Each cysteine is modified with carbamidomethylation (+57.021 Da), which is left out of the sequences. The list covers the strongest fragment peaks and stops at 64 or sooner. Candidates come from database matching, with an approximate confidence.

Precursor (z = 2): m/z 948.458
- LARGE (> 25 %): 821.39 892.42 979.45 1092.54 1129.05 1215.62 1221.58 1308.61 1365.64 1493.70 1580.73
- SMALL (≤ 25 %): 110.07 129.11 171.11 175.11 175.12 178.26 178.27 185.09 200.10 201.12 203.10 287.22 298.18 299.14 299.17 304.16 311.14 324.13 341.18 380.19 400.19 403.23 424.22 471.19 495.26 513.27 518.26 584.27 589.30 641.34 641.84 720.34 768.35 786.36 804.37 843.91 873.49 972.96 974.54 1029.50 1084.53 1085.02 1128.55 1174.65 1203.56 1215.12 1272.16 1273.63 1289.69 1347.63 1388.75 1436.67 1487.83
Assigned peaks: a2+ = 175.11; y1+ = 175.12; b2-H2O+ = 185.09; int LS = 201.12; b2+ = 203.10; b3-H2O+ = 298.18; y2+ = 304.16; y3+ = 403.23; b6-H2O+ = 513.27; y4+ = 518.26; y5+ = 589.30; y6+ = 720.34; b9-H2O+ = 786.36; b9+ = 804.37; y7+ = 821.39; y8+ = 892.42; y9+ = 979.45; y10+ = 1092.54; y11+ = 1221.58; y12+ = 1308.61; y13-H2O+ = 1347.63; y13+ = 1365.64; y14+ = 1436.67; b16+ = 1493.70; y16+ = 1580.73
Top hit: TTLSGAGSEISATMADVER, probability 99%
Modifications: none; Theoretical neutral mass: 1894.8942 Da; Explained intensity: 62%; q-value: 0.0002; Protein: Hypothetical conserved protein (RHE_CH02340, Q2K7R6); Position in protein: 1609-1627; Species: Rhizobium etli; Neutral mass: 1894.901 Da; Order not fixed by the main ion series: S4-G5

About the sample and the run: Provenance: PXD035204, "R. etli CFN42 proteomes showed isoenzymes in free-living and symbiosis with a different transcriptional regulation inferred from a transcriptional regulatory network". The sample material stems from Rhizobium etli CFN 42. The sample: strain: CFN42; material: bacteroids from root nodules; setting: symbiosis with Phaseolus vulgaris; time: 18 days post-inoculation. Peptides were generated by digestion with trypsin. The instrument in this experiment was LTQ; ions were fragmented by HCD.